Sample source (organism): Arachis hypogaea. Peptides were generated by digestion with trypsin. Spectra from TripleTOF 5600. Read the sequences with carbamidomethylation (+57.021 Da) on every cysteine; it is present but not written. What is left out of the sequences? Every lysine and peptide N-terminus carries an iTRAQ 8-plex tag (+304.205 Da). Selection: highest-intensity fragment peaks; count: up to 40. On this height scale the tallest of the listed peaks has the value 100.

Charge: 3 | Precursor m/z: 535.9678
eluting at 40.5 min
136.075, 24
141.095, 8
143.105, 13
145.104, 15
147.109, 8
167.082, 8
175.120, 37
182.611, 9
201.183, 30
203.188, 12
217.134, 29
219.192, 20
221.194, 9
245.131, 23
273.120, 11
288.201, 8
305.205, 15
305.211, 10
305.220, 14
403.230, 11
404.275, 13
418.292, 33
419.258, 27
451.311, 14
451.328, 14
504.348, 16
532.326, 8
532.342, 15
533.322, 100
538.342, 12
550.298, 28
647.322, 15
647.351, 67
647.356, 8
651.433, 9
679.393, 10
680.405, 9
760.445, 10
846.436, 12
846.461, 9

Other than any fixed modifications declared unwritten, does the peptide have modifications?
No, nothing to report.

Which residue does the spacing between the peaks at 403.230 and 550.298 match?
A gap of 147.068 fits phenylalanine (F), residue mass 147.068.

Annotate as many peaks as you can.
| m/z | ion |
|---|---|
| 175.120 | y1 |
| 403.230 | y3 |
| 550.298 | y4 |
| 647.351 | y5 |
| 760.445 | y6 |
| 418.292 | b1 |
| 533.322 | b2 |
| 846.461 | b5 |
| 273.120 | y2-NH3 |
| 305.211 | intact tag |

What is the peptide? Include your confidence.
LDPSELPFLDR, probability 99%

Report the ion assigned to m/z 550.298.
m/z 550.298: y4, the last 4 residues (FLDR), charge 1+.

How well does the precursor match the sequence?
Using the theoretical m/z of 535.9645, one obtains an error of +6.2 ppm.

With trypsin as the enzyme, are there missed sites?
Missed cleavages: none.